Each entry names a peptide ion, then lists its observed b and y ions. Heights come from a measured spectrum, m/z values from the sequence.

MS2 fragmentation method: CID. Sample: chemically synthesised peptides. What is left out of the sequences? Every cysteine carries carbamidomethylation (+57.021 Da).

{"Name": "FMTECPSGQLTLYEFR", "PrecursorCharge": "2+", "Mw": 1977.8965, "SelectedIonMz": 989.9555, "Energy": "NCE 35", "data": [[1831.835, 1, "y15"], [1804.792, 23, "b15"], [1700.795, 22, "y14"], [1657.724, 47, "b14"], [1599.747, 36, "y13"], [1528.681, 68, "b13"], [1470.705, 216, "y12"], [1365.618, 110, "b12"], [1310.674, 999, "y11"], [1252.534, 60, "b11"], [1213.621, 54, "y10"], [1151.486, 85, "b10"], [1126.589, 113, "y9"], [1069.568, 67, "y8"], [1038.402, 56, "b9"], [941.509, 179, "y7"], [916.421, 21, "y15^2"], [910.343, 32, "b8"], [853.322, 31, "b7"], [850.901, 184, "y14^2"], [828.425, 228, "y6"], [800.377, 33, "y13^2"], [766.290, 11, "b6"], [735.856, 149, "y12^2"], [727.377, 194, "y5"], [669.237, 87, "b5"], [655.841, 45, "y11^2"], [614.293, 318, "y4"], [607.314, 10, "y10^2"], [563.798, 1, "y9^2"], [535.287, 1, "y8^2"], [509.206, 32, "b4"], [451.230, 142, "y3"], [380.164, 17, "b3"], [322.187, 79, "y2"], [279.116, 3, "b2"]]}

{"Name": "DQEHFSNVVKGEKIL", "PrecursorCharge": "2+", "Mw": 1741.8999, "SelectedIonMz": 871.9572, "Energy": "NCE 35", "data": [[1499.822, 11, "y13"], [1498.729, 5, "b13"], [1370.779, 133, "y12"], [1370.634, 133, "b12"], [1241.591, 14, "b11"], [1233.720, 130, "y11"], [1184.569, 126, "b10"], [1086.652, 149, "y10"], [1056.474, 303, "b9"], [999.620, 50, "y9"], [957.406, 188, "b8"], [885.577, 20, "y8"], [858.338, 33, "b7"], [814.444, 229, "y14^2"], [806.410, 999, "b14^2"], [786.508, 80, "y7"], [750.414, 197, "y13^2"], [749.868, 277, "b13^2"], [744.295, 50, "b6"], [687.440, 163, "y6"], [685.893, 231, "y12^2"], [685.820, 231, "b12^2"], [657.263, 120, "b5"], [621.299, 11, "b11^2"], [617.364, 5, "y11^2"], [559.345, 67, "y5"], [510.194, 80, "b4"], [502.324, 7, "y4"], [500.314, 3, "y9^2"], [479.207, 4, "b8^2"], [443.292, 34, "y8^2"], [373.281, 47, "y3"], [373.135, 47, "b3"], [245.186, 1, "y2"], [244.093, 2, "b2"]]}

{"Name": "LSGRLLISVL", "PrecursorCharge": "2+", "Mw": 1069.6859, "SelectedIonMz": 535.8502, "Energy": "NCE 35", "data": [[957.609, 17, "y9"], [939.599, 179, "b9"], [870.577, 51, "y8"], [840.530, 209, "b8"], [813.556, 2, "y7"], [753.498, 762, "b7"], [657.455, 8, "y6"], [640.414, 275, "b6"], [544.370, 10, "y5"], [527.330, 107, "b5"], [479.308, 61, "y9^2"], [470.303, 999, "b9^2"], [431.286, 131, "y4"], [420.769, 81, "b8^2"], [414.246, 329, "b4"], [407.281, 24, "y7^2"], [377.253, 43, "b7^2"], [320.711, 4, "b6^2"], [318.202, 171, "y3"], [264.169, 1, "b5^2"], [258.145, 4, "b3"], [231.170, 93, "y2"], [201.123, 23, "b2"]]}

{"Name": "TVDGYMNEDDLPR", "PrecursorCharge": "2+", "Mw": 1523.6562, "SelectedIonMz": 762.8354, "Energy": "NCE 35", "data": [[1423.616, 1, "y12"], [1350.552, 20, "b12"], [1324.547, 470, "y11"], [1253.499, 207, "b11"], [1209.521, 208, "y10"], [1152.499, 151, "y9"], [1140.415, 155, "b10"], [1025.388, 83, "b9"], [989.436, 999, "y8"], [910.361, 85, "b8"], [858.395, 734, "y7"], [781.319, 35, "b7"], [744.352, 677, "y6"], [712.312, 52, "y12^2"], [667.276, 95, "b6"], [662.777, 776, "y11^2"], [615.310, 279, "y5"], [605.264, 35, "y10^2"], [576.753, 18, "y9^2"], [536.235, 85, "b5"], [500.283, 136, "y4"], [495.221, 15, "y8^2"], [385.256, 207, "y3"], [373.172, 51, "b4"], [372.680, 13, "y6^2"], [316.150, 88, "b3"], [272.172, 410, "y2"]]}

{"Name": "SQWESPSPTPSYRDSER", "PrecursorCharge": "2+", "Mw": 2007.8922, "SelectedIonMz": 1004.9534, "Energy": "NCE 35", "data": [[1834.788, 150, "b16"], [1793.809, 3, "y15"], [1705.745, 10, "b15"], [1618.713, 586, "b14"], [1607.730, 2, "y14"], [1503.686, 58, "b13"], [1478.687, 13, "y13"], [1391.655, 27, "y12"], [1347.585, 14, "b12"], [1207.570, 30, "y10"], [1184.522, 4, "b11"], [1110.517, 8, "y9"], [1009.470, 5, "y8"], [912.417, 7, "y7"], [897.408, 160, "y15^2"], [853.376, 47, "b15^2"], [825.385, 10, "y6"], [804.368, 58, "y14^2"], [802.337, 26, "b7"], [752.347, 3, "b13^2"], [739.847, 999, "y13^2"], [715.305, 12, "b6"], [696.331, 83, "y12^2"], [662.322, 10, "y5"], [647.805, 21, "y11^2"], [618.252, 35, "b5"], [604.289, 31, "y10^2"], [531.220, 28, "b4"], [506.221, 73, "y4"], [505.239, 7, "y8^2"], [402.177, 36, "b3"], [391.194, 431, "y3"], [304.162, 10, "y2"]]}

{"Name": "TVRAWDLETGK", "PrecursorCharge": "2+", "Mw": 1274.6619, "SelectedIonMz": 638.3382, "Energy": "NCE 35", "data": [[1129.564, 128, "b10"], [1075.553, 11, "y9"], [1072.542, 184, "b9"], [971.495, 587, "b8"], [919.452, 84, "y8"], [848.415, 37, "y7"], [842.452, 163, "b7"], [729.368, 999, "b6"], [662.336, 66, "y6"], [614.341, 70, "b5"], [587.814, 11, "y10^2"], [565.285, 23, "b10^2"], [547.309, 744, "y5"], [538.280, 7, "y9^2"], [536.775, 20, "b9^2"], [486.251, 6, "b8^2"], [460.230, 2, "y8^2"], [434.225, 53, "y4"], [428.262, 16, "b4"], [424.711, 1, "y7^2"], [365.188, 2, "b6^2"], [357.224, 56, "b3"], [305.182, 382, "y3"], [274.158, 1, "y5^2"], [204.134, 84, "y2"], [201.123, 6, "b2"]]}